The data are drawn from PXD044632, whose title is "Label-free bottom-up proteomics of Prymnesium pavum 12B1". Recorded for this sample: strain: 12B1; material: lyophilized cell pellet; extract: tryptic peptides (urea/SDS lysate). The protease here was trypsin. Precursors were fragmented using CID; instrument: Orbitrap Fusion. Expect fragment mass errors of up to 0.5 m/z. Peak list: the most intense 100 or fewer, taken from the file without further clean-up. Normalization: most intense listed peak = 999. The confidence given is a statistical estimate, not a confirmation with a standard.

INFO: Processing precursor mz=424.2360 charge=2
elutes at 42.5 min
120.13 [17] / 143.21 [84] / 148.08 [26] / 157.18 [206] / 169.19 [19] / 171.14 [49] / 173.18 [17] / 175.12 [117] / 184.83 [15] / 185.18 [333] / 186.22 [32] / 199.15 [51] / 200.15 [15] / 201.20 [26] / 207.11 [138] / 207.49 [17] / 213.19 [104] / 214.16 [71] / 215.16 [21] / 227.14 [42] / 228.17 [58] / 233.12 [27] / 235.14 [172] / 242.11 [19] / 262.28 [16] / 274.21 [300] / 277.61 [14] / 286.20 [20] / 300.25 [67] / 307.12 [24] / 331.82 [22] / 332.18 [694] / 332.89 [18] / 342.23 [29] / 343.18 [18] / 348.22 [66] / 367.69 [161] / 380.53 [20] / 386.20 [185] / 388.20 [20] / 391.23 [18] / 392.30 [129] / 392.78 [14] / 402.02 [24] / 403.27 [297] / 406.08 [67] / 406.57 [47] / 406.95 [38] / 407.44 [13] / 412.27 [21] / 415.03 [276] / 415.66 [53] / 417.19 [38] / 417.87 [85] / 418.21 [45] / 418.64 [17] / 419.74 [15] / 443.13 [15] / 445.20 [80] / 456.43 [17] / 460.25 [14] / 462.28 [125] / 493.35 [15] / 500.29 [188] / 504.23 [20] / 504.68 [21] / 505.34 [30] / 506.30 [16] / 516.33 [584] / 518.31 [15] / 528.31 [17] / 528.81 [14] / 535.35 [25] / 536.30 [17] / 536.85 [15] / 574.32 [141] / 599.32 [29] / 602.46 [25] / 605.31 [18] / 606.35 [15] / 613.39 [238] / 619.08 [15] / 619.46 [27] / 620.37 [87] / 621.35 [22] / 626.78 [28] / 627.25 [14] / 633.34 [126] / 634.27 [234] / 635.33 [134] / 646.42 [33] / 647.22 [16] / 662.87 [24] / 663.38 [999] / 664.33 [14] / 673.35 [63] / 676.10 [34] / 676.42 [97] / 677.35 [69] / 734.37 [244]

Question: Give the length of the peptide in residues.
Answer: 7 amino acid residues.

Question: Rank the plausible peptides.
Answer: {"LAM(+15.99)IEVR": "95%"}

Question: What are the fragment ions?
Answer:
175.12: y1
274.21: y2
403.27: y3
516.33: y4
663.38: y5
734.37: y6
367.69: y6²⁺
185.18: b2
332.18: b3
445.20: b4
574.32: b5
673.35: b6
386.20: y3-NH3
646.42: y5-NH3
157.18: a2
664.33: y5 iso1

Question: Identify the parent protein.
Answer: Beta-mannosidase (AB1Y20_002915, A0AB34JBR4), residues 144 to 150 (other genes whose proteins hold it: 1).